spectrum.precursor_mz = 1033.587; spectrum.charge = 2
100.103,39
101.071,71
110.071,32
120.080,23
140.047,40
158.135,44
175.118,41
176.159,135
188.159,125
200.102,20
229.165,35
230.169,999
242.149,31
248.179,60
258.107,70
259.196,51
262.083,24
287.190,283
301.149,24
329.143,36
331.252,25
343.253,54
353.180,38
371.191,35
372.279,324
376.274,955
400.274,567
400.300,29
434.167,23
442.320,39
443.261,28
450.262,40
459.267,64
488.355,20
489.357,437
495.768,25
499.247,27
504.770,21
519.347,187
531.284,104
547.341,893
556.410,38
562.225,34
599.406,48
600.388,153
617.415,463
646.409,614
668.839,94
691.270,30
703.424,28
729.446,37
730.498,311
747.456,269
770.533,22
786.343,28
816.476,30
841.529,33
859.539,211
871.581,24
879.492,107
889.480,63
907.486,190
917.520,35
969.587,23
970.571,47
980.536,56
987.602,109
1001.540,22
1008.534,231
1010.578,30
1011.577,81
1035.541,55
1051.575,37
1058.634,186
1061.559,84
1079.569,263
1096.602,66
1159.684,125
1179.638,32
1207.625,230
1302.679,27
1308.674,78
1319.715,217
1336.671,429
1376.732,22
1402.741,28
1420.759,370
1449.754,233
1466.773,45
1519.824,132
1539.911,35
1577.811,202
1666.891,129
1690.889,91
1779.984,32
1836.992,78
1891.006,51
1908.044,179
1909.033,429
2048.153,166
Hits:
- [TMT6plex]-GLFVTC[Carbamidomethyl]TAQEIQIK[TMT6plex], 99%
PTMs: a TMT 6/10/11-plex tag on the N-terminus, carbamidomethylation on C6 and a TMT 6/10/11-plex tag on K14
Theoretical neutral mass: 2065.1647 Da
Matched intensity: 81%
Cleavages seen: 13 of 13
Protein's organism: Nematostella vectensis
Measured neutral mass: 2065.159 Da
Order taken from the database: none
Peaks accounted for:
mz,ion
376.274,y1
489.357,y2
617.415,y3
730.498,y4
859.539,y5
987.602,y6
1058.634,y7
1159.684,y8
1319.715,y9
1420.759,y10
1519.824,y11
1666.891,y12
1779.984,y13
287.190,b1
400.274,b2
547.341,b3
646.409,b4
747.456,b5
907.486,b6
1008.534,b7
1079.569,b8
1207.625,b9
1336.671,b10
1449.754,b11
1577.811,b12
1690.889,b13
599.406,y3-H2O
600.388,y3-NH3
841.529,y5-H2O
969.587,y6-H2O
970.571,y6-NH3
1302.679,y9-NH3
1402.741,y10-H2O
729.446,b5-H2O
889.480,b6-H2O
1061.559,b8-H2O
259.196,a1
372.279,a2
519.347,a3
879.492,a6
980.536,a7
1051.575,a8
1179.638,a9
1308.674,a10
200.102,internal AQ
242.149,internal IQ
258.107,internal QE
262.083,internal TC[Carbamidomethyl]
301.149,internal TAQ
329.143,internal AQE
353.180,internal QEI-H2O
371.191,internal QEI
434.167,internal TC[Carbamidomethyl]TA
499.247,internal QEIQ
101.071,immonium Q
120.080,immonium F
230.169,intact tag

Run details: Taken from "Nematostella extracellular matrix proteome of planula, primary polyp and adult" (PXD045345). The material is from Nematostella vectensis. Sample conditions: material: decellularized mesoglea (extracellular matrix). Digest: trypsin. Analysis was carried out on Q Exactive.